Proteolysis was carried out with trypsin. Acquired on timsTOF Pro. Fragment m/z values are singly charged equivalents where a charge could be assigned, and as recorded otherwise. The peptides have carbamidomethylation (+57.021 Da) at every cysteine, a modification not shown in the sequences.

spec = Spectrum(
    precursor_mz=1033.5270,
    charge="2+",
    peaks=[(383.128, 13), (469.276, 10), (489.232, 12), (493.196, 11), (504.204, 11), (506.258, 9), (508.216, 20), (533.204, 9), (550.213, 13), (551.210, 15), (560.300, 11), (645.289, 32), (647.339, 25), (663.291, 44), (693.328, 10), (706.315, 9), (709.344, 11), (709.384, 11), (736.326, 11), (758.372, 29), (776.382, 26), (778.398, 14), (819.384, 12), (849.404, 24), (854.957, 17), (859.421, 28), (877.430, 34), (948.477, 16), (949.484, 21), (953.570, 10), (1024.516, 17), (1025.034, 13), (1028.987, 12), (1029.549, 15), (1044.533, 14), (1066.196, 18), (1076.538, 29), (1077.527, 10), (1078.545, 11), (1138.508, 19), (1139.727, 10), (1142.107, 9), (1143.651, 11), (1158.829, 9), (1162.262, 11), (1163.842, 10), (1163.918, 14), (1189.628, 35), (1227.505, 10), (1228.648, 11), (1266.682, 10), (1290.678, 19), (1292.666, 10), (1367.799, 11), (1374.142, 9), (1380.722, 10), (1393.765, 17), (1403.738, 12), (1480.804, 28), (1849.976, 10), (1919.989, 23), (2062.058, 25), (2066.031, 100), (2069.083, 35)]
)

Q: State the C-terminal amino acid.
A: Lysine (K).

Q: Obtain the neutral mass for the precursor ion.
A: Neutral mass: 2065.039 Da; formula: (m/z − 1.00728) × 2.

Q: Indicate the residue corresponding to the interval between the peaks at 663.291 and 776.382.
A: The gap equals 113.091 and corresponds to leucine or isoleucine (L/I), which has a residue mass of 113.084.

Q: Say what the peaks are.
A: y4 (508.22), y6 (736.33), y7 (849.40), y8 (948.48), y9 (1076.54), y10 (1189.63), y11 (1290.68), y12 (1403.74), y16 (1849.98), b4 (493.20), b5 (550.21), b6 (663.29), b7 (776.38), b8 (877.43), y17-NH3 (1919.99), b6-H2O (645.29), b7-H2O (758.37), b8-H2O (859.42), precursor-H2O 2+ (1024.52), precursor-NH3 2+ (1025.03), precursor (2066.03)

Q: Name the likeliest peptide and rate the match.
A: ESFEGLLTLQVLDLSCNK (confident)

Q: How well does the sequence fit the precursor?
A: The theoretical value, m/z 1033.5274, yields a relative error of -0.3 ppm.

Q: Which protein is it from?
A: Leucine rich repeat containing 37A (Lrrc37a, B1AWG4), residues 2434 to 2451.

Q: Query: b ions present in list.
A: b4, b5, b6, b7 and b8.

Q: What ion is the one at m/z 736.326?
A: m/z 736.326 is identified as y6, representing the last 6 residues (DLSCNK), charge 1+.